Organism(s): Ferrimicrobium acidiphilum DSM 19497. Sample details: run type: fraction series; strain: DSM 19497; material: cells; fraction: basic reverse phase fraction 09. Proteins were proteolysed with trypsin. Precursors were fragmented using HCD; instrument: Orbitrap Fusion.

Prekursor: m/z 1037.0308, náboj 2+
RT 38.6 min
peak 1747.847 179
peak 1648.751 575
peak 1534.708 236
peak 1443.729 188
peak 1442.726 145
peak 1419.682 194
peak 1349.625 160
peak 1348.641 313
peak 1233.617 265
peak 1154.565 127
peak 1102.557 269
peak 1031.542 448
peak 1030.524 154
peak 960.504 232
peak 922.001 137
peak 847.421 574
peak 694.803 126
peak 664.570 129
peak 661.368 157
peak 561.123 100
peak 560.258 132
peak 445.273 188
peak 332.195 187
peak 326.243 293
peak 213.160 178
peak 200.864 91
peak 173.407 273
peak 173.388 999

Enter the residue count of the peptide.
Peptide length = 21 residues.

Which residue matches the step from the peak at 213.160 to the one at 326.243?
Taking the difference yields 113.083, in agreement with leucine or isoleucine (L/I), residue mass 113.084.

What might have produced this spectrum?
* VILVNDADMAALGESELGAGK (99%)

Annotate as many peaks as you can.
213.16: b2
326.24: b3
332.20: y4
445.27: y5
847.42: y9
960.50: y10
1031.54: y11
1102.56: y12
1233.62: y13
1348.64: y14
1419.68: y15
1534.71: y16
1648.75: y17
1747.85: y18

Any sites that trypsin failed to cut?
Missed cleavages: none.